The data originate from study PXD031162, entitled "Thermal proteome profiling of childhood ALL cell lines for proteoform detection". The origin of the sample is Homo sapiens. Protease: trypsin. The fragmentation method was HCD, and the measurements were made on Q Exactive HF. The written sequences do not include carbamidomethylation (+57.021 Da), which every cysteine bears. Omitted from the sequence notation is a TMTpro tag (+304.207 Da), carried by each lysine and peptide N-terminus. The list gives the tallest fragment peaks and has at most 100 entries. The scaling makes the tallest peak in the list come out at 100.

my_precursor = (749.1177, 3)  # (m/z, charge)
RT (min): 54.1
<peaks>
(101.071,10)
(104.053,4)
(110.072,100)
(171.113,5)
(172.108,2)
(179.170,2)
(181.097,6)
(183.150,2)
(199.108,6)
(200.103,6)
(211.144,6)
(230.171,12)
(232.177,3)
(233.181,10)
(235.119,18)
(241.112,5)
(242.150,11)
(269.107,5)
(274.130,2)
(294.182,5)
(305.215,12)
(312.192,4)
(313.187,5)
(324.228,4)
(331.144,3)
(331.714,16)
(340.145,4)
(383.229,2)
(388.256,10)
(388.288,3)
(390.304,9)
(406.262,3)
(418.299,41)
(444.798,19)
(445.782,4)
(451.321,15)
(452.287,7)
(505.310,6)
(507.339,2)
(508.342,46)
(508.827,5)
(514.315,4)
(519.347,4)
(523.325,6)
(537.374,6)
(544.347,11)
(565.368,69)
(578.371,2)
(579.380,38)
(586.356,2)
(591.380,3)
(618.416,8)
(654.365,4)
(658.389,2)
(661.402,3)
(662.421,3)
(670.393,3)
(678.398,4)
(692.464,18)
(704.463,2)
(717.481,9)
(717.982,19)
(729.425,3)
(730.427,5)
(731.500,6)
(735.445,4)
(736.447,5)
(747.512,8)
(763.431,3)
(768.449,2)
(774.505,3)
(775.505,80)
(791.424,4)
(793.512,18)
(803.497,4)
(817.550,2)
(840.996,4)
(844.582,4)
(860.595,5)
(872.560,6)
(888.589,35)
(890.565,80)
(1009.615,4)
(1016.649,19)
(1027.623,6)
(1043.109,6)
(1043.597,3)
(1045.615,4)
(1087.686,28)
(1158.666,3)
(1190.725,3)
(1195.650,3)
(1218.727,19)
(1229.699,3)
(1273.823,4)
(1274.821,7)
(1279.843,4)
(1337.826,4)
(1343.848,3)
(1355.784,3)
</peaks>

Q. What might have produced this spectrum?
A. LFPLIQAMHPTLAGK
Assignment confidence: confident, 99%
Alternative assignments: none

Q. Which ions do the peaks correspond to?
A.
101.071 imm. Q
104.053 imm. M
110.072 imm. H
171.113 int PT-CO
172.108 int QA-CO
181.097 int PT-H2O
183.150 int PL-CO
199.108 int PT
200.103 int QA
211.144 int PL
235.119 int HP
241.112 int MH-CO
242.150 int IQ
269.107 int MH
294.182 int PTL-H2O
305.215 tag ion
312.192 int PTL
313.187 int IQA
324.228 int PLI
331.144 int QAM
340.145 int AMH
383.229 int PTLA
388.256 y5-H2O(2+)
390.304 a1
418.299 b1
445.782 y6(2+)
451.321 y1
452.287 int PLIQ
505.310 y7-H2O(2+)
508.342 y2
514.315 y7(2+)
523.325 int PLIQA
537.374 a2
565.368 b2
579.380 y3
654.365 int PLIQAM
662.421 b3
678.398 b9(2+)
692.464 y4
747.512 a4
768.449 b11-H2O(2+)
775.505 b4
793.512 y5
840.996 y13(2+)
860.595 a5
872.560 y6-H2O
888.589 b5
890.565 y6
1009.615 y7-H2O
1016.649 b6
1027.623 y7
1087.686 b7
1158.666 y8
1190.725 a8
1218.727 b8
1229.699 y9
1355.784 b9